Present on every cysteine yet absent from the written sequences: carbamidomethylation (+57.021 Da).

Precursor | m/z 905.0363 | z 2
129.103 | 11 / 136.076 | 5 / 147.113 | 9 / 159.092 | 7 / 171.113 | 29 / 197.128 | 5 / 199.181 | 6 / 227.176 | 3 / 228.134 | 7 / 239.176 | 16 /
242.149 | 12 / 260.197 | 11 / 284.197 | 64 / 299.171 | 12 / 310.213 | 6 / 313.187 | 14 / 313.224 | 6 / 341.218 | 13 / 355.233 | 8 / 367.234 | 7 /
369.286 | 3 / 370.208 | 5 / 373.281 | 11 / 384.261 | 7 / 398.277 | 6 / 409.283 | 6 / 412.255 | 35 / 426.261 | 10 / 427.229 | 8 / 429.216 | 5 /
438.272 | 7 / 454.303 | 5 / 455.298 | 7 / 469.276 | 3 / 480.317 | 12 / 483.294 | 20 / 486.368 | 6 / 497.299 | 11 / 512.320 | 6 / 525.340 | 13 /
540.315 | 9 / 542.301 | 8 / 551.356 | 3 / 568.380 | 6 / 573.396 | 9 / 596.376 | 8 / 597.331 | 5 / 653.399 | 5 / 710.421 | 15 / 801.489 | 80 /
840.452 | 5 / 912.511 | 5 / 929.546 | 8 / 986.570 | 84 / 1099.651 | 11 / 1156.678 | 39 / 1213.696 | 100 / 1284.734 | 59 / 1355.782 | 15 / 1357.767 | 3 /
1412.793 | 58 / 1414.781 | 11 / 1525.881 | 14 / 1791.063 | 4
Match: VAILGAAGGIGQPMSLLLK 0.99
Mods: none
Calculated monoisotopic mass: 1808.0594 Da
Matched intensity: 74%
Backbone bonds with an ion: 16 of 18
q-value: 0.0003
Precursor neutral mass: 1808.058 Da
Stretches of unproven order: V1-A2, P13-M14
Ions assigned: {"y1-H2O": 129.103, "y1": 147.113, "b2": 171.113, "IL-CO internal": 199.181, "IL internal": 227.176, "GGI internal": 228.134, "LGA internal": 242.149, "y2": 260.197, "b3": 284.197, "IGQ internal": 299.171, "LGAA internal": 313.187, "AILG internal": 355.233, "y3": 373.281, "PMSL internal": 429.216, "b5": 454.303, "y4": 486.368, "b6": 525.340, "PMSLL internal": 542.301, "a7": 568.380, "y5": 573.396, "b7": 596.376, "b8": 653.399, "b9": 710.421, "y7": 801.489, "y8": 929.546, "y9": 986.570, "y10": 1099.651, "y11": 1156.678, "y12": 1213.696, "y13": 1284.734, "y14": 1355.782, "y15": 1412.793, "y16": 1525.881}

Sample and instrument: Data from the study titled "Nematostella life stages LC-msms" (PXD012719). The sample comes from Nematostella vectensis. Digested with trypsin. Instrument: Q Exactive. These are deconvoluted peaks, so an ion of higher charge, the precursor included, can appear at its 1+ m/z.